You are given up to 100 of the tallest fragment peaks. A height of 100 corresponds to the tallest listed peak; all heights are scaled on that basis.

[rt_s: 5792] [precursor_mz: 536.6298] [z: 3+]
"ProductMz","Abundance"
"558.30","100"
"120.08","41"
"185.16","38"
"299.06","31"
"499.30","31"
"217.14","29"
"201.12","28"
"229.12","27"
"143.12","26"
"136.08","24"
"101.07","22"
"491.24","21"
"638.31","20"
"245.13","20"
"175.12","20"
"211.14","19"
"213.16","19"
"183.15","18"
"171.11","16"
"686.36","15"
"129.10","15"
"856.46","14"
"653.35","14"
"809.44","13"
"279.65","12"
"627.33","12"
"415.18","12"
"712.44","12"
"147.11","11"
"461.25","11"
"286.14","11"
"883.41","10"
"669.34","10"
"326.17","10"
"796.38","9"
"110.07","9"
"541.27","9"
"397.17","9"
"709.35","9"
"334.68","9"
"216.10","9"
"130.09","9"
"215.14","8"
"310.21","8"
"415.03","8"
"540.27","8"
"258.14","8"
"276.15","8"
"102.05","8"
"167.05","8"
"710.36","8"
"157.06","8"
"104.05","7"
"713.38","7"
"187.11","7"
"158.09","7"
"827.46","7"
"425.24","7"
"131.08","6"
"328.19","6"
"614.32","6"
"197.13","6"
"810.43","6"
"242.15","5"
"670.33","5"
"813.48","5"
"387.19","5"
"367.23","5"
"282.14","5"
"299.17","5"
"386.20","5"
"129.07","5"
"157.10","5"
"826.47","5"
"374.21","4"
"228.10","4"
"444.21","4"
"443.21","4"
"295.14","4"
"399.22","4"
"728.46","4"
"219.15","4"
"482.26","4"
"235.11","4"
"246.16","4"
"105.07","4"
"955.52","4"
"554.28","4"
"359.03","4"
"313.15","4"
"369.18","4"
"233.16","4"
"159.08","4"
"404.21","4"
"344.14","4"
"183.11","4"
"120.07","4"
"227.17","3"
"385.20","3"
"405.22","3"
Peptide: VEVDPLVGLQPSQAR
Est. probability: 99%
Modifications: none
Calculated monoisotopic mass: 1606.8679 Da
Precursor error: -0.2 ppm
Bonds covered: 13 of 14
Order not fixed by the main ion series: V1-E2
Assignments:
175.12 → y1+ +R
246.16 → y2+ +A
374.21 → y3+ +Q
461.25 → y4+ +S
558.30 → y5+ +P
279.65 → y5++
686.36 → y6+ +Q
856.46 → y8+ +GL
955.52 → y9+ +V
229.12 → b2+ +VE
328.19 → b3+ +V
443.21 → b4+ +D
540.27 → b5+ +P
653.35 → b6+ +L
809.44 → b8+ +VG
158.09 → y1-NH3+
444.21 → y4-NH3+
541.27 → y5-NH3+
669.34 → y6-NH3+
334.68 → y6-H2O++
201.12 → a2+
295.14 → int(QPS-H2O)
299.17 → int(GLQ)
310.21 → int(PLV)
313.15 → int(QPS)
326.17 → int(DPL)
344.14 → int(EVD)
367.23 → int(PLVG)
425.24 → int(VDPL)
101.07 → Imm-Q
102.05 → Imm-E

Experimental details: enzyme=trypsin. Mass spectrometer Q Exactive, fragmentation HCD.